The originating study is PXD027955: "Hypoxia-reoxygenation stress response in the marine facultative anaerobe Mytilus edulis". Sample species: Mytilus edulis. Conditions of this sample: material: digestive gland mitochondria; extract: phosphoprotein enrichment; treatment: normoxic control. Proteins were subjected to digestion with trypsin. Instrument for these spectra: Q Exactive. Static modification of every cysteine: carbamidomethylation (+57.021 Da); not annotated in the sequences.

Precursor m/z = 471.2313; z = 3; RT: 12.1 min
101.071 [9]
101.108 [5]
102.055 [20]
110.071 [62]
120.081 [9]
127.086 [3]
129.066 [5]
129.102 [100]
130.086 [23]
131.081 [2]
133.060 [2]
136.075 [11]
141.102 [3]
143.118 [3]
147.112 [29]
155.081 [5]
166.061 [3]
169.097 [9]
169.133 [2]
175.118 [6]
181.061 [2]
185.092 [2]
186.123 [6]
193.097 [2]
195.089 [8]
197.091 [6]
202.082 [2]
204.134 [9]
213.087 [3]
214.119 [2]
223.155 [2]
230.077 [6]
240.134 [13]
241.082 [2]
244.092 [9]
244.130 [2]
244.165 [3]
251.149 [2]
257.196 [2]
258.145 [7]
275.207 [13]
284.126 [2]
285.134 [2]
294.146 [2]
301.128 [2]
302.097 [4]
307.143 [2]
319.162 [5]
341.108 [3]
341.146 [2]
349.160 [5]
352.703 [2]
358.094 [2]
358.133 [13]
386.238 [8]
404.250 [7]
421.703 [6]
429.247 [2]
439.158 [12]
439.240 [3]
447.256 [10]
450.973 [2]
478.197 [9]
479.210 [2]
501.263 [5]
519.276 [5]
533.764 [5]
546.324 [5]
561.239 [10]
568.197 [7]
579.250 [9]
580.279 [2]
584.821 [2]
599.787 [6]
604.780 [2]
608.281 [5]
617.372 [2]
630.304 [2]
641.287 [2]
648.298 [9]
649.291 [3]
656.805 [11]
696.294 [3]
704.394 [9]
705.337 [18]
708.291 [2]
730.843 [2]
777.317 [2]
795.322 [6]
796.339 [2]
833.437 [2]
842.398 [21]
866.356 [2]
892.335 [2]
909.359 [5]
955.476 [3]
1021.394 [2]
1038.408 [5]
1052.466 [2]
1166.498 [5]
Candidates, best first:
* HGPGETESAVKDGK (prob. 0.99)
Modifications: none | Chemical formula: C58H94N18O23 | Theoretical neutral mass: 1410.6739 Da | Precursor neutral mass: 1410.672 Da | Residues the ladder does not order: H1-G2, P3-G4
What each peak is: 129.102: y1-H2O, 110.071: H immonium, 147.112: y1, 130.086: y1-NH3, 102.055: E immonium, 240.134: int. SAV-H2O, 447.256: y4, 561.239: b6-H2O, 704.394: y7, 204.134: y2, 579.250: b6, 478.197: b5, 195.089: b2, 386.238: int. SAVK, 258.145: int. SAV, 186.123: y2-H2O, 795.322: b8, 546.324: y5, 349.160: b4, 101.108: K immonium, 319.162: y3, 708.291: b7, 777.317: b8-H2O, 617.372: y6, 341.146: int. GPGE, 352.703: y7 2+, 284.126: int. PGE, 833.437: y8, 866.356: b9, 604.780: b12 2+, 429.247: y4-H2O